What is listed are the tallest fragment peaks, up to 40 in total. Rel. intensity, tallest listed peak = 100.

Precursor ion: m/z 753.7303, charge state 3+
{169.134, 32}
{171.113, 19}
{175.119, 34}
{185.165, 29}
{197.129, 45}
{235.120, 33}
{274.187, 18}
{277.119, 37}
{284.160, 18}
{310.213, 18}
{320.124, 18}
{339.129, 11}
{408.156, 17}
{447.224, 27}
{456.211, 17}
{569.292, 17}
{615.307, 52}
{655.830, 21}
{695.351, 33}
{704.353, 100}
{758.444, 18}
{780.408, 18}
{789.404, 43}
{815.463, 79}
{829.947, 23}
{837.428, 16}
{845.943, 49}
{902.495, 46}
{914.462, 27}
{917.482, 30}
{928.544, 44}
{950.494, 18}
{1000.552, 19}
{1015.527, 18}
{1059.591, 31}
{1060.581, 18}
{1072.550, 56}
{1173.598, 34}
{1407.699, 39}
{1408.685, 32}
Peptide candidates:
#1 GDSPVILGLPHTGTWLPDEVR, near certain
Matched intensity: 66%; Cleavages seen: 13 of 20; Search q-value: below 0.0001; Protein match: N-formylglutamate amidohydrolase (Pden_0712, A1AZY0); Order not fixed by the main ion series: G1-S3, P4-V5, G8-L9, W15-L16, P17-E19
Peaks accounted for:
  175.119 y(1)
  274.187 y(2)
  615.307 y(5)
  914.462 y(7)
  1015.527 y(8)
  1072.550 y(9)
  1173.598 y(10)
  655.830 y(11)++
  1407.699 y(12)
  704.353 y(12)++
  789.404 y(14)++
  845.943 y(15)++
  902.495 y(16)++
  1000.552 y(18)++
  456.211 b(5)
  569.292 b(6)
  695.351 y(12)-H2O++
  780.408 y(14)-H2O++
  837.428 y(15)-NH3++
  339.129 b(4)-H2O
  169.134 internal PV-CO
  171.113 internal LG
  197.129 internal PV
  235.120 internal PH
  284.160 internal SPV
  310.213 internal PVI

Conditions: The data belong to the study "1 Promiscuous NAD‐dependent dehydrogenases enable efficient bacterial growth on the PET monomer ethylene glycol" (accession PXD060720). Species of origin: Paracoccus denitrificans SD1. Sample conditions: material: cells. Proteolytic enzyme: trypsin. The peptide ions were fragmented by HCD; the mass spectrometer was Orbitrap Exploris 480.